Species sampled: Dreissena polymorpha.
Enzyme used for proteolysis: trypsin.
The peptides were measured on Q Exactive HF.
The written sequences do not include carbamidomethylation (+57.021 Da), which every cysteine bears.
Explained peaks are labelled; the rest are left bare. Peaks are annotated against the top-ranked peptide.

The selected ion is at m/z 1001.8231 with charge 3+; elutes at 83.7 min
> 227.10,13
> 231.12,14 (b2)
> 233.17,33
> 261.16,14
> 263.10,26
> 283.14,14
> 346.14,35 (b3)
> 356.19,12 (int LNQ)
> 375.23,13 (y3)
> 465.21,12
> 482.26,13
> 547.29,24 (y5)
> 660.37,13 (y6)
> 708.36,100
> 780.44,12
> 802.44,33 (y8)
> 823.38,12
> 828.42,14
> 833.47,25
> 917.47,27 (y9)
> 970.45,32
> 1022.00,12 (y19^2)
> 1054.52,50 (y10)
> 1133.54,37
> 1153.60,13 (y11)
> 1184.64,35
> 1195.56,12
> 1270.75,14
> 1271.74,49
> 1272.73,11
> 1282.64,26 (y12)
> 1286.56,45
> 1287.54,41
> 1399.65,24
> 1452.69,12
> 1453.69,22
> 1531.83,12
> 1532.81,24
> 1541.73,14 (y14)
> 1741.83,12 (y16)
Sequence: MVDFLNQLSITEACVEVHDAAIGDLSR - near certain, 99%
Bond coverage: 13 of 26
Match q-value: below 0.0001
Species: Dreissena polymorpha
Order not fixed by the main ion series: M1-V2, F4-L8, S9-T11, E12-A13, C14-V15, G23-D24, L25-R27